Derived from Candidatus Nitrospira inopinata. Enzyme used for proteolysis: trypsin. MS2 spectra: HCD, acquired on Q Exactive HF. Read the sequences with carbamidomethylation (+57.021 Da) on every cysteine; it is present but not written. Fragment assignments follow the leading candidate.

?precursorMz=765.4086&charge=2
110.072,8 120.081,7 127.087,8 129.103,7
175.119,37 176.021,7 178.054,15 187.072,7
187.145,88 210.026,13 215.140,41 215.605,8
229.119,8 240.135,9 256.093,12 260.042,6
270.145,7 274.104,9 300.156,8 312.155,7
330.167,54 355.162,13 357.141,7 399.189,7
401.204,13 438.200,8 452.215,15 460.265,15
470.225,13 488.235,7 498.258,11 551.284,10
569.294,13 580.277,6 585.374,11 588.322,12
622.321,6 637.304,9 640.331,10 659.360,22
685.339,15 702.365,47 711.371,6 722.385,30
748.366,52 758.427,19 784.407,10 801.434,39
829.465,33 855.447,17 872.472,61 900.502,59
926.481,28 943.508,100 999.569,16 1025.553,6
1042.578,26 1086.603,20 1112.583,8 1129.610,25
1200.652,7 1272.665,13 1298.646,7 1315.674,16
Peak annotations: 175.119 y1; 460.265 y4; 588.322 y5; 702.365 y6; 801.434 y7; 872.472 y8; 943.508 y9; 1042.578 y10; 1129.610 y11; 1200.652 y12; 1315.674 y13; 215.140 b2; 330.167 b3; 401.204 b4; 488.235 b5; 685.339 y6-NH3; 784.407 y7-NH3; 855.447 y8-NH3; 926.481 y9-NH3; 1025.553 y10-NH3; 1112.583 y11-NH3; 1298.646 y13-NH3; 312.155 b3-H2O; 470.225 b5-H2O; 569.294 b6-H2O; 640.331 b7-H2O; 711.371 b8-H2O; 187.145 a2; 187.072 int DA; 229.119 int LD; 256.093 int DAS-H2O; 274.104 int DAS; 300.156 int LDA
Peptide matches:
* TLDASVAAVNQGGK[Carbamyl]R, fairly confident, 85%
* other, doubtful, 15%
Modifications: carbamylation on K14
Theoretical neutral mass: 1528.7958 Da
Explained intensity: 63%
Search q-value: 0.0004
Species: Candidatus Nitrospira